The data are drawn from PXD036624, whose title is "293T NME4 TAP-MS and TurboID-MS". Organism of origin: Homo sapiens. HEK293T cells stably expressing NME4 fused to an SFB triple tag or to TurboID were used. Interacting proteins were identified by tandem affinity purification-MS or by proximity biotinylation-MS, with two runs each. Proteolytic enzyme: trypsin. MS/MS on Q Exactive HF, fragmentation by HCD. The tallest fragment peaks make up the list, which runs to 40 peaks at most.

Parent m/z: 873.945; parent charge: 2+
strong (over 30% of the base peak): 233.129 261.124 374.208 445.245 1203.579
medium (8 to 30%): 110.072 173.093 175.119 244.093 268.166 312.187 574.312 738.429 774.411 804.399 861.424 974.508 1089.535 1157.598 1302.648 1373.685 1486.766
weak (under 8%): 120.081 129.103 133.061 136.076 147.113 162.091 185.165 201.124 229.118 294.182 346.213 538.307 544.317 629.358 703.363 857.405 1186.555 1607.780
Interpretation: (+26)-YAIAVNDLGTEYVHR
How sure: 90%
Close rivals: none close
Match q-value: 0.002; Protein: Glutaminase kidney isoform, mitochondrial (GLS, O94925); Protein's organism: Homo sapiens; Precursor neutral mass: 1745.875 Da
What each peak is:
110.07  imm H
136.08  imm Y
162.09  a1
175.12  y1
201.12  DL-CO internal
229.12  DL internal
233.13  a2
261.12  b2
346.21  a3
374.21  b3
445.25  b4
544.32  b5
574.31  y4
804.40  y6
861.42  y7
974.51  y8
1089.54  y9
1186.56  y10-NH3
1203.58  y10
1302.65  y11
1373.69  y12
1486.77  y13